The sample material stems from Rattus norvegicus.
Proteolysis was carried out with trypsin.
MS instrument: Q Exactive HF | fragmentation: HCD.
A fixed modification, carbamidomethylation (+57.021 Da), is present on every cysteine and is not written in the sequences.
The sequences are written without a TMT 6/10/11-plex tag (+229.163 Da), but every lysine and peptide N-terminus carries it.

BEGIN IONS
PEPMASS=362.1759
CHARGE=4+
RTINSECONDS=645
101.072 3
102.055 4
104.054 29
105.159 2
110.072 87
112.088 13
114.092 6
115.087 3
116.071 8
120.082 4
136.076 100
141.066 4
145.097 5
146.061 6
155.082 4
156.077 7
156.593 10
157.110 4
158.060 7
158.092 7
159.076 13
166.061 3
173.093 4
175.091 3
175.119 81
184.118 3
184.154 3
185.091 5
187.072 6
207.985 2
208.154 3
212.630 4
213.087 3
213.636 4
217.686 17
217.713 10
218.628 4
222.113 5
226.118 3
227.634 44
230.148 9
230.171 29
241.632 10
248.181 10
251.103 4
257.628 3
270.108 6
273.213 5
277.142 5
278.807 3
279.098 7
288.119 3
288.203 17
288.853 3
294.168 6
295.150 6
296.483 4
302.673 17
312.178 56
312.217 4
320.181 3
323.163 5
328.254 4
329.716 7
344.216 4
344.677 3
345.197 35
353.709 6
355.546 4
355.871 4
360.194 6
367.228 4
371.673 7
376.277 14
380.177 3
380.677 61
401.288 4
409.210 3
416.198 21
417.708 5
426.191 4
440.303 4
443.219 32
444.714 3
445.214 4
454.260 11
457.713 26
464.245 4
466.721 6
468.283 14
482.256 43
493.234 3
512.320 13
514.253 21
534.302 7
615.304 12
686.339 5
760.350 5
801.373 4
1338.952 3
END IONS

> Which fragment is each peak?
* 175.119 = y1
* 312.178 = y2
* 156.593 = y2^2
* 443.219 = y3
* 222.113 = y3^2
* 514.253 = y4
* 615.304 = y5
* 686.339 = y6
* 801.373 = y7
* 345.197 = b1
* 482.256 = b2
* 241.632 = b2^2
* 323.163 = b3^2
* 760.350 = b4
* 380.677 = b4^2
* 416.198 = b5^2
* 466.721 = b6^2
* 157.110 = y1-H2O
* 158.092 = y1-NH3
* 294.168 = y2-H2O
* 295.150 = y2-NH3
* 426.191 = y3-NH3
* 464.245 = b2-H2O
* 371.673 = b4-H2O^2
* 457.713 = b6-H2O^2
* 493.234 = b7-H2O^2
* 454.260 = a2
* 145.097 = internal AT-CO
* 155.082 = internal AT-H2O
* 159.076 = internal DA-CO
* 173.093 = internal AT
* 187.072 = internal DA
* 251.103 = internal YD-CO
* 270.108 = internal DAT-H2O
* 279.098 = internal YD
* 288.119 = internal DAT
* 104.054 = imm M
* 110.072 = imm H
* 112.088 = imm R-NH3
* 136.076 = imm Y
* 230.171 = intact tag

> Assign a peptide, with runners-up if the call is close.
DHYDATAMHR 99%

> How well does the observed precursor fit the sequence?
Using the theoretical m/z of 362.1753, one obtains an error of +1.7 ppm.